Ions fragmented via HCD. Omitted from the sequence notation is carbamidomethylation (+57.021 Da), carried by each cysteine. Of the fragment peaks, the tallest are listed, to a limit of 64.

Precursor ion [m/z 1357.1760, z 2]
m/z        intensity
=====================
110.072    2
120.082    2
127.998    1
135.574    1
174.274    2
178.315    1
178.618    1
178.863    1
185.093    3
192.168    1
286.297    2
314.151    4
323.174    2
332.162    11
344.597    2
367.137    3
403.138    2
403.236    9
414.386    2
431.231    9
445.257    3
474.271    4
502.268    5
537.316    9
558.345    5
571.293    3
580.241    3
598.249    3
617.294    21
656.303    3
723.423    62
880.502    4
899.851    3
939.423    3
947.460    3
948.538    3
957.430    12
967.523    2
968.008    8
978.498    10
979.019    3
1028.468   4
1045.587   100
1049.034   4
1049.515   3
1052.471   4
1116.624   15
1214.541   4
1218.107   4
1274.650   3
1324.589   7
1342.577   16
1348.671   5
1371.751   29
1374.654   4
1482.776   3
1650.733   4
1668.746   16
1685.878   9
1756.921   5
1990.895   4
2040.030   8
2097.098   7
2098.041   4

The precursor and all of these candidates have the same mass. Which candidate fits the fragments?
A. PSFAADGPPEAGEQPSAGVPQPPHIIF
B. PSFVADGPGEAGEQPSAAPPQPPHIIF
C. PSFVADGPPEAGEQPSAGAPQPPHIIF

Selected: B, PSFVADGPGEAGEQPSAAPPQPPHIIF.

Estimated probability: 99%
Peaks accounted for: y_6 723.423; y_8 948.538; y_9 1045.587; y_10 1116.624; y_13 1371.751; y_16 1685.878; y_17 1756.921; y_20 2040.030; y_21²⁺ 1049.034; b_2 185.093; b_3 332.162; b_4 431.231; b_5 502.268; b_6 617.294; b_10 957.430; b_11 1028.468; b_13 1214.541; b_14 1342.577; b_18 1668.746; b_21 1990.895; b_25²⁺ 1218.107; b_26²⁺ 1274.650; y_14-NH3 1482.776; b_3-H2O 314.151; b_7-H2O 656.303; b_10-H2O 939.423; b_14-H2O 1324.589; b_18-H2O 1650.733; a_4 403.236; a_5 474.271; precursor-NH3²⁺ 1348.671; internal PPQ 323.174; internal PPHI 445.257; internal PPHII 558.345; imm. H 110.072; imm. F 120.082